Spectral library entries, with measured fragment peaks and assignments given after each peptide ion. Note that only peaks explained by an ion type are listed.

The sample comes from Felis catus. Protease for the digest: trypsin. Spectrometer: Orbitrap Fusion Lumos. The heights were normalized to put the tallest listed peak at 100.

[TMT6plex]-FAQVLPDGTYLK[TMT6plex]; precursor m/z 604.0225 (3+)
120.080  24.6% Imm-F | 136.075  17.2% Imm-Y |
185.091  3.9% int PD-CO | 213.086  4.8% int PD |
230.169  43.3% intact tag | 270.108  5.1% int PDG |
376.275  100.0% y1 | 448.274  8.3% b2 |
489.359  23.7% y2 | 576.332  38.2% b3 |
647.403  5.0% a4 | 652.421  13.1% y3 |
675.400  35.3% b4 | 788.483  16.7% b5 |
810.488  6.3% y5 | 925.517  3.3% y6 |
1004.557  3.1% y7-H2O | 1022.565  12.2% y7
Confidence in the match: confident

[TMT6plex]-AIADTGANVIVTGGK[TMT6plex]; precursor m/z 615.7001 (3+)
173.128  3.7% int VT-CO | 185.164  7.0% int VI-CO |
186.087  4.8% int AN | 201.123  6.9% int VT |
213.160  3.6% int VI | 230.170  30.3% intact tag |
243.109  6.7% int GAN | 301.207  6.8% b1 |
376.275  20.3% y1 | 414.291  10.8% b2 |
433.297  32.8% y2 | 485.329  10.8% b3 |
490.318  75.5% y3 | 591.366  99.0% y4 |
600.356  26.7% b4 | 672.426  7.6% y5-H2O |
690.435  76.0% y5 | 701.401  17.3% b5 |
758.424  42.8% b6 | 803.518  28.7% y6 |
829.461  56.4% b7 | 915.505  6.9% a8 |
943.504  100.0% b8 | 1014.574  6.6% a9 |
1042.573  37.3% b9 | 1155.662  4.7% b10
Confidence in the match: confident

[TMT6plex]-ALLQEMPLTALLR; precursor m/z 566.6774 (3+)
101.070  6.8% Imm-Q | 102.054  9.5% Imm-E |
104.052  19.1% Imm-M | 175.118  7.8% y1 |
230.169  8.0% intact tag | 301.206  6.6% b1 |
389.147  4.6% int QEM | 392.256  10.0% y7++ |
414.290  27.0% b2 | 472.326  5.2% y4 |
527.374  37.8% b3 | 573.370  23.9% y5 |
655.433  30.8% b4 | 686.454  16.6% y6 |
756.480  10.9% a5 | 783.507  100.0% y7 |
784.476  65.0% b5 | 914.548  6.8% y8 |
915.517  7.5% b6 | 1043.590  6.4% y9
Confidence in the match: confident